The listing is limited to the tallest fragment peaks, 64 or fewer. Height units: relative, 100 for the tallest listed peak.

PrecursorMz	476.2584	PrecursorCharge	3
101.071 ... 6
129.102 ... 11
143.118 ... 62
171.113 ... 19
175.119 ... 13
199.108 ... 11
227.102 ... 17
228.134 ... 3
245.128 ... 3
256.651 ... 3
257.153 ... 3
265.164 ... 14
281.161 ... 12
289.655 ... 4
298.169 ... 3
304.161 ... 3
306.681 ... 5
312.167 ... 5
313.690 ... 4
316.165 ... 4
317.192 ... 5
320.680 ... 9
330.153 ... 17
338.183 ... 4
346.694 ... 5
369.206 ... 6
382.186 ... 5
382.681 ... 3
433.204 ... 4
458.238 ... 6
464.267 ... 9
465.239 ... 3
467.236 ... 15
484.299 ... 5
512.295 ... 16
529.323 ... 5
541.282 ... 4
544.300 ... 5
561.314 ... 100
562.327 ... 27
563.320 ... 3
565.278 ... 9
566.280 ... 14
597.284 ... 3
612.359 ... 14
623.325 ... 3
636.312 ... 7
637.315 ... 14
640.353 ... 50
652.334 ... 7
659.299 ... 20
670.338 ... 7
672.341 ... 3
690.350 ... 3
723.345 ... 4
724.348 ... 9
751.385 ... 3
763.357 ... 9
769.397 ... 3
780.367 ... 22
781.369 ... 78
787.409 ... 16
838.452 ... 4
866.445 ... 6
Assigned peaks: 175.119: y1, 317.192: y3, 464.267: y4, 561.314: y5, 281.161: y5++, 690.350: y6, 787.409: y7, 458.238: y8++, 171.113: b2, 512.295: b5, 256.651: b5++, 640.353: b6, 320.680: b6++, 369.206: b7++, 866.445: b8, 672.341: y6-H2O, 769.397: y7-H2O, 623.325: b6-NH3, 312.167: b6-NH3++, 143.118: a2, 484.299: a5, 612.359: a6, 838.452: a8, 199.108: int(PE-CO), 227.102: int(PE), 245.128: int(PF), 316.165: int(PFA), 101.071: immonium Q
First choice: VARGQQPEPFAAR [0.99]
Formula: C62H99N21O18 | Monoisotopic mass: 1425.7477 Da | Intensity explained: 54% | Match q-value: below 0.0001 | Neutral mass: 1425.753 Da | Stretches of unproven order: V1-A2, R3-Q5

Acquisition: This sample is of Akkermansia muciniphila ATCC BAA-835 origin. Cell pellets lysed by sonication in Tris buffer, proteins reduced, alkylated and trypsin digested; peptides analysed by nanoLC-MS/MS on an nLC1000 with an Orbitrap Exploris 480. Sample conditions: strain: MucT (ATCC BAA-835); material: cells; medium: basal medium; treatment: vehicle control; time: 21 h. The protease used was trypsin. These are HCD spectra acquired on Orbitrap Exploris 480.